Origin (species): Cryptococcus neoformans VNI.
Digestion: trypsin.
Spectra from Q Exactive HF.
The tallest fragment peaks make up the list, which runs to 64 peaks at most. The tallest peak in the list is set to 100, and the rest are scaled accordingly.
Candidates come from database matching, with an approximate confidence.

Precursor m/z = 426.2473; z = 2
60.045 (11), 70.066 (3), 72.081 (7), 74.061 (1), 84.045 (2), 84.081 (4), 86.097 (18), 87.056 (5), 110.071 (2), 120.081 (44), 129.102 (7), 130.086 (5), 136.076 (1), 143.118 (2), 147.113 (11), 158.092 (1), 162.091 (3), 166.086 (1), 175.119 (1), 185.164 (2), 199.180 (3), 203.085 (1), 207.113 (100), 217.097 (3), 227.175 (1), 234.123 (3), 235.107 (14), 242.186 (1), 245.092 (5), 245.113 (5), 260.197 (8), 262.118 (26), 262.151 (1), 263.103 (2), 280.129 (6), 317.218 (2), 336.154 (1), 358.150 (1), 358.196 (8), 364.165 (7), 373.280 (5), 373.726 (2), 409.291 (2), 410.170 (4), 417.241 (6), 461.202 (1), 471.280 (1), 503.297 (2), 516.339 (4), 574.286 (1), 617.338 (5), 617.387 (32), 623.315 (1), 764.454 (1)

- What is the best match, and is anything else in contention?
  SFTE(me)LLK (highly likely)

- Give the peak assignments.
  a1 60.045 | imm T 74.061 | imm K-NH3 84.081 | imm L/I 86.097 | imm F 120.081 | y1-H2O 129.102 | y1-NH3 130.086 | y1 147.113 | int(LL-CO) 199.180 | a2 207.113 | b2-H2O 217.097 | int(LL) 227.175 | b2 235.107 | y2-H2O 242.186 | int(TE(me)) 245.113 | y2 260.197 | b3 336.154 | int(TE(me)L) 358.196 | y3 373.280 | y6-H2O++ 373.726 | precursor-H2O++ 417.241 | b4-H2O 461.202 | int(TE(me)LL) 471.280 | y4 516.339 | b5-H2O 574.286 | y5 617.387 | y6 764.454

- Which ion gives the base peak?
  m/z 207.113: a2, the first 2 residues (SF), charge 1+, minus CO.

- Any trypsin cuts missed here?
  No, none.

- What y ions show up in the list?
  y1, y2, y3, y4, y5 and y6.